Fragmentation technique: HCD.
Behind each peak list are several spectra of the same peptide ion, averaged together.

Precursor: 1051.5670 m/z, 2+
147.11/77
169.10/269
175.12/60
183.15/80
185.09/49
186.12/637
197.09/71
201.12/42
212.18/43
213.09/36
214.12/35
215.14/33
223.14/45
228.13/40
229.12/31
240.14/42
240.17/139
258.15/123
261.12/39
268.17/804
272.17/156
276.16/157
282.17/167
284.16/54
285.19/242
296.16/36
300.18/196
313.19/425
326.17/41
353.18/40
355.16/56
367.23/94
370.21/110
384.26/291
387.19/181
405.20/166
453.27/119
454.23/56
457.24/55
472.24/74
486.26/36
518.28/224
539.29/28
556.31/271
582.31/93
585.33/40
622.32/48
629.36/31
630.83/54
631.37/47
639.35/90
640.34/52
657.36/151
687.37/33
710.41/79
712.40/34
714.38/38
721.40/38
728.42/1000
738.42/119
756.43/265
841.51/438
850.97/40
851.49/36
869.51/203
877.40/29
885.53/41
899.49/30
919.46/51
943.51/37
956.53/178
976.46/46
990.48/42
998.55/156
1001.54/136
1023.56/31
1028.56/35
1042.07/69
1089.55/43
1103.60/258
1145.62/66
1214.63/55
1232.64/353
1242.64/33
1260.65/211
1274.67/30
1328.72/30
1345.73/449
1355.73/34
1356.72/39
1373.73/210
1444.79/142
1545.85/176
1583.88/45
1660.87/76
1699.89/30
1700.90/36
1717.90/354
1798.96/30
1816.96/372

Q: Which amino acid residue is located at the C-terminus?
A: The residue is lysine (K).

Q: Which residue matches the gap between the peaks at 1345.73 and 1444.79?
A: Observed difference: 99.06. Matching residue: valine (V). Residue mass: 99.07.

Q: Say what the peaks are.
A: 147.11 y1+, 276.16 y2+, 405.20 y3+, 518.28 y4+, 631.37 y5+, 728.42 y6+, 841.51 y7+, 956.53 y8+, 1103.60 y9+, 1232.64 y10+, 1345.73 y11+, 1444.79 y12+, 1545.85 y13+, 1660.87 y14+, 1717.90 y15+, 1816.96 y16+, 258.15 y2-H2O+, 387.19 y3-H2O+, 710.41 y6-H2O+, 1214.63 y10-H2O+, 1699.89 y15-H2O+, 1798.96 y16-H2O+, 268.17 b2-H2O+, 367.23 b3-H2O+, 539.29 b5-H2O+, 1356.72 b12-H2O+, 201.12 int(TV), 229.12 int(DL), 326.17 int(DLP), 453.27 int(PLLE), 582.31 int(PLLEE), 1700.90 y15-H2O+ isotope

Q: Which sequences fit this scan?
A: VK(cm)VGDTVIEFDLPLLEEK
Match probability: 99%